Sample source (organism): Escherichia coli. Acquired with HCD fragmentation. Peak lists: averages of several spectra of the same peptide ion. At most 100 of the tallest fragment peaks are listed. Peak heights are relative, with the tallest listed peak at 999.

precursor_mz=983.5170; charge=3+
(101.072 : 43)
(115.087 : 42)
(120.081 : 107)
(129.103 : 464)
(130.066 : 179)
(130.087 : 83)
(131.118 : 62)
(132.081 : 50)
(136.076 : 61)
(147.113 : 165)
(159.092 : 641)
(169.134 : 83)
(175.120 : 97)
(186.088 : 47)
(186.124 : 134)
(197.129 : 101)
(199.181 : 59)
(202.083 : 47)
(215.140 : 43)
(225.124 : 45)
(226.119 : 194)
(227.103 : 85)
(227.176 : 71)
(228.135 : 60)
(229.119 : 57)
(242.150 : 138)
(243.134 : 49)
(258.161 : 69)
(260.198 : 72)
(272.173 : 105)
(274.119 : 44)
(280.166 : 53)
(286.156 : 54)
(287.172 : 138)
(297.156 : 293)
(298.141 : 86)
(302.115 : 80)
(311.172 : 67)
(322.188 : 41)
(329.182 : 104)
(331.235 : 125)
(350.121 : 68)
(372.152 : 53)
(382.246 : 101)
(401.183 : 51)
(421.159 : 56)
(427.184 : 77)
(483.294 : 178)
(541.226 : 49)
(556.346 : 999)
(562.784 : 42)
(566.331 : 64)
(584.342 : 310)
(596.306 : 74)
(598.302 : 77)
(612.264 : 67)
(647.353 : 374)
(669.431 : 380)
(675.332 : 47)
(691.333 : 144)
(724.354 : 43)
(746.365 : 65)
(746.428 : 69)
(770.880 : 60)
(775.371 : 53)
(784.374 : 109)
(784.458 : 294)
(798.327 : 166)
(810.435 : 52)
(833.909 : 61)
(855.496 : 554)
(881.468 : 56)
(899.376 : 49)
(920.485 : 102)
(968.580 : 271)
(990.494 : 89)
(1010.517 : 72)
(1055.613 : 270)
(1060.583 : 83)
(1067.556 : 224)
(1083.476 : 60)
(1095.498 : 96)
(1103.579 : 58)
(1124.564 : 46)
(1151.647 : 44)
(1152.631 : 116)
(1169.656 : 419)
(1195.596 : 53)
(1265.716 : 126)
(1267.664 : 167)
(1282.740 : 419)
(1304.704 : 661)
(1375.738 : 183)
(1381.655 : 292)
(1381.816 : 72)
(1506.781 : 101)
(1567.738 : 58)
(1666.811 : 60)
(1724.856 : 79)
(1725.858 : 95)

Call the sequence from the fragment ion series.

Converting the precursor at m/z 983.5170 (3+) to neutral mass gives 2947.529 Da.

y series, C-terminal residue first, counted from water plus a proton (19.018):
y1 147.113: +128.095 = K
y2 260.198: +113.085 = L/I
y3 331.235: +71.037 = A
y5 556.346: +225.111 = a gap that could be P + Q
y6 669.431: +113.085 = L/I
y7 784.458: +115.027 = D
y8 855.496: +71.038 = A
y9 968.580: +113.084 = L/I
y10 1055.613: +87.033 = S
y11 1169.656: +114.043 = N
y12 1282.740: +113.084 = L/I
y13 1381.816: +99.076 = V
End of the y ladder to MH+: 1566.72 = a gap (residues unknown)

The b series is read from the N-terminus and starts from a proton (1.007):
b? 287.172: +286.165 = a gap (residues unknown)
b? 483.294: +196.122 = a gap that could be P + V
b? 584.342: +101.048 = T
b? 810.435: +226.093 = a gap that could be E + P
b? 881.468: +71.033 = A
b? 1010.517: +129.049 = E
b? 1124.564: +114.047 = N
b? 1195.596: +71.032 = A
b? 1381.655: +186.059 = a gap that could be A + D, or E + G
b? 1567.738: +186.083 = W
b? 1666.811: +99.073 = V

That gives <gap 286.165><gap 196.122>T<gap 226.093>AENA<gap 186.059>WVLNSLADL<gap 225.111>ALK; these steps do not settle the rest. Read L as L or I.

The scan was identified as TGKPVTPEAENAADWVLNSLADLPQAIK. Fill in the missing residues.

286.165: TGK, 286.164 by calculation
196.122: PV, 196.121 by calculation
226.093: PE, 226.095 by calculation
186.059: AD, 186.064 by calculation
225.111: PQ, 225.111 by calculation
Peptide mass: 2947.529 Da (calculated).

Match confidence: 99%
Ions assigned:
556.346: y5
159.092: immonium W
855.496: y8
129.103: y1-18
1169.656: y11
1282.740: y12
669.431: y6
584.342: b6
784.458: y7
297.156: int. PQA
1381.655: b14
968.580: y9
1055.613: y10
226.119: int. PQ
483.294: b5
147.113: y1
691.333: b14(2+)
242.150: b5(2+)
287.172: b3
186.124: int. GK
1265.716: y12-17
331.235: y3
1152.631: y11-17
784.374: b15(2+)
197.129: int. PV
382.246: int. GKPV
298.141: int. PEA
227.103: int. PE
169.134: int. PV-28
130.087: y1-17
302.115: int. DW
427.184: int. PEAE
598.302: b12(2+)
260.198: y2
1010.517: b10
1381.816: y13
258.161: int. WV-28
612.264: int. PEAENA
566.331: b6-18
833.909: b16(2+)
228.135: int. LN
1666.811: b16
1567.738: b15
229.119: int. DL
881.468: b9
286.156: int. WV
775.371: b15-18(2+)
1195.596: b12
372.152: int. NAAD
810.435: b8
401.183: int. DWV
541.226: int. PEAEN
186.088: int. NA
202.083: int. NS
1124.564: b11
1151.647: y11-18
274.119: int. DW-28
101.072: immonium Q
562.784: b11(2+)